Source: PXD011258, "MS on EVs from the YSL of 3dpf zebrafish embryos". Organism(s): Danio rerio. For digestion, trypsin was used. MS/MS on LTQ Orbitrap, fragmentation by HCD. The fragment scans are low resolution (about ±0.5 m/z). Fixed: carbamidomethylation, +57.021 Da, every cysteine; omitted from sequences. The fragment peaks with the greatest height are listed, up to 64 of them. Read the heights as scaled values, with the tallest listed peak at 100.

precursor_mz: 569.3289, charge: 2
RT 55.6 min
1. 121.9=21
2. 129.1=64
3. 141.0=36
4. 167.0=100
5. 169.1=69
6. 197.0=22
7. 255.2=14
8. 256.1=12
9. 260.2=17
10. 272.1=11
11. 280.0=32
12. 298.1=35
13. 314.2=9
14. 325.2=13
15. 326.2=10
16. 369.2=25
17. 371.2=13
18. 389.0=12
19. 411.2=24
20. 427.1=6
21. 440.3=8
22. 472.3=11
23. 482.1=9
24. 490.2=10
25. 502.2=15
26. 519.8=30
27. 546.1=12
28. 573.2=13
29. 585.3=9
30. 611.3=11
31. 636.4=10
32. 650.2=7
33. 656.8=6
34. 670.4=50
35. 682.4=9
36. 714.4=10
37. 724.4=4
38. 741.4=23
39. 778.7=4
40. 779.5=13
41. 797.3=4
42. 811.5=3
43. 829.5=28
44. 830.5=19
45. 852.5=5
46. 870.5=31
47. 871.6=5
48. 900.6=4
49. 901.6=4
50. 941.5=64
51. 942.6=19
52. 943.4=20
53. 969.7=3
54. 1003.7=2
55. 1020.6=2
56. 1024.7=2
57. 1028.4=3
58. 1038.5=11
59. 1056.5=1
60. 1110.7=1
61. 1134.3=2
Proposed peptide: VPAEAPALELK (0.99)
Modified residues: none | Elemental formula: C52H88N12O16 | Calculated mass: 1136.6441 Da | Share of listed intensity explained: 49% | Bond coverage: 9 of 10 | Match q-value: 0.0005 | Neutral mass: 1136.643 Da | Residues the ladder does not order: L10-K11
Assignments:
a2: 169.1
y9: 941.5
y1-H2O: 129.1
y6: 670.4
y8: 870.5
y10^2+: 519.8
a4: 369.2
y7: 741.4
b2: 197.0
y9 13C: 942.6
y2: 260.2
y4: 502.2
y5: 573.2
y3-H2O or y7^2+: 371.2
y3: 389.0
y10: 1038.5
b7: 636.4
y8 13C: 871.6
y8-H2O: 852.5
y7-NH3: 724.4
y10-H2O: 1020.6